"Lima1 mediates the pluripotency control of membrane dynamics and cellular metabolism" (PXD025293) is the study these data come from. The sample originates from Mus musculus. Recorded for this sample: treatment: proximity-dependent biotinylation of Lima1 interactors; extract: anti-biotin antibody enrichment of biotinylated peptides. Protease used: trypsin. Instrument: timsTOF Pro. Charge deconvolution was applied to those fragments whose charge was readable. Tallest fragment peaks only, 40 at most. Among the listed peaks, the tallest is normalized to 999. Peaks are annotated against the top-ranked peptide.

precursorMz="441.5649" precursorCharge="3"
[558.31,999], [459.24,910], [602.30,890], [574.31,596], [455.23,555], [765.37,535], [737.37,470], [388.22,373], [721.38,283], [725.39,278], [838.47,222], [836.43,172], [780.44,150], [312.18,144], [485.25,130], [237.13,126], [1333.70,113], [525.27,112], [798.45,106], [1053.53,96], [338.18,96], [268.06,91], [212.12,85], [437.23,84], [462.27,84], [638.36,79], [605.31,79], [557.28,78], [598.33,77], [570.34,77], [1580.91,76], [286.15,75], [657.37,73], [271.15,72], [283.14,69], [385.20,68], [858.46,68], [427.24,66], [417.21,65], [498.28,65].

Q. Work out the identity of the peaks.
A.
y(2)	312.18
y(3)	459.24
y(4)	558.31
y(5)	721.38
b(2)	271.15
b(4)	455.23
b(5)	602.30
b(6)	765.37
b(4)-H2O	437.23
a(4)	427.24
a(5)	574.31
a(6)	737.37

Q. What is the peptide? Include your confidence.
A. {"NRPSFYVFHR": "almost certain"}

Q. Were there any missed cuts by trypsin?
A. None present.

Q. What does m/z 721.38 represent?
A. The peak at m/z 721.38 is assigned to y(5), which represents the last 5 residues (YVFHR), charge 1+.

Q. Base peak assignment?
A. You are looking at y(4) at m/z 558.31, which corresponds to the last 4 residues (VFHR), charge 1+.